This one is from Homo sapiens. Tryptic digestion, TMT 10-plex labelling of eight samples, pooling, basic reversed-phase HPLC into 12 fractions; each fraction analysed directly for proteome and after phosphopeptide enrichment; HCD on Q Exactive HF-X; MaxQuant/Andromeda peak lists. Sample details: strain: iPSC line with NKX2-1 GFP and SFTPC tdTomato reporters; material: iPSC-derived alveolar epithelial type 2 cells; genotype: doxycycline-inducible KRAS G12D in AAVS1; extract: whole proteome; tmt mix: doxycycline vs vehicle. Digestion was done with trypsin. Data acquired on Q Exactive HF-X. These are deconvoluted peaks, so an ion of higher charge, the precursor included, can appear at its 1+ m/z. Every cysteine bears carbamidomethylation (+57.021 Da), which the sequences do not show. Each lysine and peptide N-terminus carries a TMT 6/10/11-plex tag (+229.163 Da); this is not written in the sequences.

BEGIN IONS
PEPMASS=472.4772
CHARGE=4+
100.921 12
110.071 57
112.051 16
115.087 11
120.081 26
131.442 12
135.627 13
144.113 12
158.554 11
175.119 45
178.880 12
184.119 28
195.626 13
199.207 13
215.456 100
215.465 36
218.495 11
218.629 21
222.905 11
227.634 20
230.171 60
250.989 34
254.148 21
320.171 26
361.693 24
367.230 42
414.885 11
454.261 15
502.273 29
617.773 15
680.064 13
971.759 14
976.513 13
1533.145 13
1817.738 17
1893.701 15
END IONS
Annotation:
* 175.12 = y1
* 502.27 = y4
* 367.23 = b1
* 184.12 = b1 2+
* 454.26 = b2
* 227.63 = b2 2+
* 320.17 = b4 2+
* 218.63 = b2-H2O 2+
* 254.15 = b3-H2O 2+
* 110.07 = H immonium
* 120.08 = F immonium
* 230.17 = tag ion
Candidates, best first:
- HSANM(ox)NFSNHNNVR (90%)
PTMs: oxidation on M5
Formula: C74[13C]4H120N27[15N]O25S
Theoretical neutral mass: 1885.8805 Da
Precursor mass error: -0.4 ppm
Intensity explained: 46%
Bond coverage: 5 of 13
Protein match: Erbin (ERBIN, Q96RT1)
Location: 1024-1037
Taxon: Homo sapiens